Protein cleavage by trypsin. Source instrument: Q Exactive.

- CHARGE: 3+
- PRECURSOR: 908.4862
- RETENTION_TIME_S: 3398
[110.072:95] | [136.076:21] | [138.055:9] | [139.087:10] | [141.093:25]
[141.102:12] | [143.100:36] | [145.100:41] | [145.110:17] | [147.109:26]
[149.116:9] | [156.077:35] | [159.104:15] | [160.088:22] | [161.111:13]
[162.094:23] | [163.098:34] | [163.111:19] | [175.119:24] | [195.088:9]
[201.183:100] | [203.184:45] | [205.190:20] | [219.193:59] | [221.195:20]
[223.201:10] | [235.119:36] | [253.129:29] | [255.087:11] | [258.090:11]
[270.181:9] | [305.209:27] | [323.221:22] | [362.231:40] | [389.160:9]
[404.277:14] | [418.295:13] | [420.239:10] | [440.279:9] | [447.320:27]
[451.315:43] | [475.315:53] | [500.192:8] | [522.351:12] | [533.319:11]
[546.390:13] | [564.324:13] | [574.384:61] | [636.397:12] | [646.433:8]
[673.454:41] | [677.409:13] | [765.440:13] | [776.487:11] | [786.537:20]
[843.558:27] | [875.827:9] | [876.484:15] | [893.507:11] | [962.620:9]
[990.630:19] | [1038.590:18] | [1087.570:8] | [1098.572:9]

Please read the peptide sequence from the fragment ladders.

The uncharged mass of the precursor at m/z 908.4862 (3+) is 2722.437 Da.

Here is the y series, read from the C-terminus and starting from water plus a proton (19.018):
y1 451.315: +432.297 = K(+304.21)
y2 522.351: +71.036 = A
y3 636.397: +114.046 = N
y4 765.440: +129.043 = E
y5 893.507: +128.067 = Q
y7 1087.570: +194.063 = a gap that fits G + H (order open)
Subtracting the last y ion from MH+: 1635.87 = a stretch of undetermined residues

b-ion ladder, read starting at the N-terminus, from a single proton (1.007):
b1 362.231: +361.224 = G with the terminal +304.21
b2 475.315: +113.084 = L/I
b3 574.384: +99.069 = V
b4 673.454: +99.070 = V
b5 786.537: +113.083 = L/I
b6 843.558: +57.021 = G
b7 990.630: +147.072 = F

Between the cleavages of b 990.630 and y 1087.570, by the precursor mass: 646.25 = a stretch of undetermined residues

What the steps support is [iTRAQ8plex]-GLVVLGF<gap 646.25><gap 194.063>QENAK[iTRAQ8plex]; they leave the rest open. Read L as L or I.

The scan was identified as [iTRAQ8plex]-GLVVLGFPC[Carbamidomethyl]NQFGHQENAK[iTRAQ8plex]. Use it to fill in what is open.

PC[Carbamidomethyl]NQF weighs 646.253, for the gap of 646.25.
GH weighs 194.080, for the gap of 194.063.
Total: 2722.447 Da calculated, 2722.437 Da from the precursor.

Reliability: very strong
Identified fragments: 110.072 (imm(H)), 270.181 (VLG internal), 362.231 (b1), 447.320 (a2), 451.315 (y1), 475.315 (b2), 500.192 (PC[Carbamidomethyl]NQ internal), 522.351 (y2), 546.390 (a3), 574.384 (b3), 636.397 (y3), 673.454 (b4), 765.440 (y4), 786.537 (b5), 843.558 (b6), 876.484 (y5-NH3), 893.507 (y5), 990.630 (b7), 1087.570 (y7)